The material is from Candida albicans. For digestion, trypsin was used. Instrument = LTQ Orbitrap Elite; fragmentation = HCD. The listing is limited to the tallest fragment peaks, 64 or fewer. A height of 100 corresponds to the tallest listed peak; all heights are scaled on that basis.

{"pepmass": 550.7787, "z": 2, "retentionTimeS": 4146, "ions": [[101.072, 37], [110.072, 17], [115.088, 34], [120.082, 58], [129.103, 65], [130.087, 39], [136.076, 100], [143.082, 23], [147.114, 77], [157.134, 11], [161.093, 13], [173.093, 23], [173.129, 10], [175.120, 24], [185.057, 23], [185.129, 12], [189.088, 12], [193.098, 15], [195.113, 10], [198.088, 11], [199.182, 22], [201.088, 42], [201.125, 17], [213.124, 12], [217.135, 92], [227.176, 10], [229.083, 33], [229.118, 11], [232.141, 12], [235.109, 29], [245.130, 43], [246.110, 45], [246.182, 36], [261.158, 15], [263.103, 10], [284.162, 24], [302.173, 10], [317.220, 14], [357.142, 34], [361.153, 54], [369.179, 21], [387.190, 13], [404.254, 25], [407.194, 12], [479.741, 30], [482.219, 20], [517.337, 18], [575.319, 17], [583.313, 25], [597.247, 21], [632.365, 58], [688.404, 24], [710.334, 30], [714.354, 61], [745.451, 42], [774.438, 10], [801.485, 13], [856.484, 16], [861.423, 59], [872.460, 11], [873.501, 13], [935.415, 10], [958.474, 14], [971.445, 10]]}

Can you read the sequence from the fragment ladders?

Since the precursor at m/z 550.7787 has charge 2+, its neutral mass is 1099.543 Da.

y ladder from the C-terminus, baseline water + proton = 19.018:
y1 147.114: +128.096 = K
y2 246.182: +99.068 = V
y? 583.313: +337.131 = an unassigned stretch
y? 714.354: +131.041 = M
y? 861.423: +147.069 = F
y? 958.474: +97.051 = P
Delta mass, final y ion to intact peptide (MH+): 142.08 = possibly A + A

Combined: [142.08]PFM[337.131]VK. These steps give only the mass of each gap.

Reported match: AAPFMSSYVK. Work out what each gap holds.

142.08 Da is AA, whose residues add up to 142.074.
337.131 Da is SSY, whose residues add up to 337.127.
Peptide mass: 1099.537 Da (calculated).

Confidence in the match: 0.99
Peak identities:
immonium Y 136.08
y1 147.11
y1-H2O 129.10
y6 714.35
y7 861.42
immonium F 120.08
y1-NH3 130.09
y2 246.18
a2 115.09
y8++ 479.74
y5 583.31
b2 143.08
y8 958.47